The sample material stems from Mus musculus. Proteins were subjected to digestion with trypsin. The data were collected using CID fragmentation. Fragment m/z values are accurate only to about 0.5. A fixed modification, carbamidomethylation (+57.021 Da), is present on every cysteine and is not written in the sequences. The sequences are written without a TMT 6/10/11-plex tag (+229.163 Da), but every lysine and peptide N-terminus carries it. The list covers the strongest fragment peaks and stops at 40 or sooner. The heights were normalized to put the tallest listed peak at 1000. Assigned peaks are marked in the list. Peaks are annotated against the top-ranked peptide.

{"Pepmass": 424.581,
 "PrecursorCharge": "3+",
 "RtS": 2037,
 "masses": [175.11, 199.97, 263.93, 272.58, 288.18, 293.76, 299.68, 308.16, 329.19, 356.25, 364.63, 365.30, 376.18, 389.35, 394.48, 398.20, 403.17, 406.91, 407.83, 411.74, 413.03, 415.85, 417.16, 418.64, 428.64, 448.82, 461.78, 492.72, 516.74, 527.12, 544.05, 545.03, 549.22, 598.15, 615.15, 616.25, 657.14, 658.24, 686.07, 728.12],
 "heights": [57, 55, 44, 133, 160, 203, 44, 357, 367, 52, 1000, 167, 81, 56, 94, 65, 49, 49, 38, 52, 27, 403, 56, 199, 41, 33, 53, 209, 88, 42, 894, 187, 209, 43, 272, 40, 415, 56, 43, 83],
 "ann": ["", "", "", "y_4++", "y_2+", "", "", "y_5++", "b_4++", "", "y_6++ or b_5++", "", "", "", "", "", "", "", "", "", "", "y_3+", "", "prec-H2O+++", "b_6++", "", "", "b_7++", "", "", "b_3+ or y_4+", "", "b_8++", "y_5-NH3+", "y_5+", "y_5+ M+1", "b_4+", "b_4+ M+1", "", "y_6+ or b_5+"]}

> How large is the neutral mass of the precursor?
First m/z − 1.00728, then × 3: 1270.721 Da.

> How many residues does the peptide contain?
It has 9 residues.

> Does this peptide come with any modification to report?
Nope.

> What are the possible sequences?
{"NAEIAQQLR": "99%"}

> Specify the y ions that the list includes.
y2, y3, y4 and y5.

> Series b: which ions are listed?
b4, b6, b7 and b8.

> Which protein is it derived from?
Mitochondrial inner membrane protein OXA1L (Oxa1l, Q8BGA9), residues 366 to 374.

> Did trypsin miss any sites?
None were missed.